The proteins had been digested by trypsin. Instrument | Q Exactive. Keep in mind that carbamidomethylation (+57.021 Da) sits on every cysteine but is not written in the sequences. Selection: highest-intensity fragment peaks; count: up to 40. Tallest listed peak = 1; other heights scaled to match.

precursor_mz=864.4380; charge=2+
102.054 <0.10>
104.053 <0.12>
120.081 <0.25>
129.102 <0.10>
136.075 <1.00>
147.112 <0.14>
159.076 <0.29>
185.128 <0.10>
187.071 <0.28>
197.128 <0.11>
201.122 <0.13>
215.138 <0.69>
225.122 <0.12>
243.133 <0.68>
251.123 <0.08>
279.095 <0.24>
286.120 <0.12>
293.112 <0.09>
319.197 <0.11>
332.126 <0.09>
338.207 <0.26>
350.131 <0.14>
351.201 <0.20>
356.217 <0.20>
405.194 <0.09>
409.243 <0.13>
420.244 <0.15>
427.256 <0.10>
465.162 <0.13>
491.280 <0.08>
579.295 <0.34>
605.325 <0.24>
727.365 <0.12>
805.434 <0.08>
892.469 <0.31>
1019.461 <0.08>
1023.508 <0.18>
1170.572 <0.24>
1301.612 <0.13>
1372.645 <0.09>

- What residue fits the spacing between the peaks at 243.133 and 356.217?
  They sit 113.084 apart, and that matches leucine or isoleucine (L/I) (residue mass 113.084).

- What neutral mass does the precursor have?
  Take the m/z, subtract 1.00728, multiply what remains by 2, and you get 1726.861 Da.

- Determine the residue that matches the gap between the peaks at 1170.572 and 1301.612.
  Spacing 131.040 -> methionine (M), residue mass 131.040.

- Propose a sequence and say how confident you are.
  ELIAMFMSTVNATTAK [0.99]

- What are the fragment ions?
  y1	147.11
y3	319.20
y4	420.24
y5	491.28
y6	605.33
y8	805.43
y9	892.47
y10	1023.51
y11	1170.57
y12	1301.61
y13	1372.65
b2	243.13
b3	356.22
b4	427.26
y1-H2O	129.10
y2-NH3	201.12
b2-H2O	225.12
b3-H2O	338.21
b4-H2O	409.24
a1	102.05
a2	215.14
int(IA)	185.13
imm(M)	104.05
imm(F)	120.08
Another precursor seems to contribute: DAYDIEYEFPMGFK (2+, m/z 862.88): b2 187.07, b3 350.13, y3 351.20, b4 465.16, y5 579.30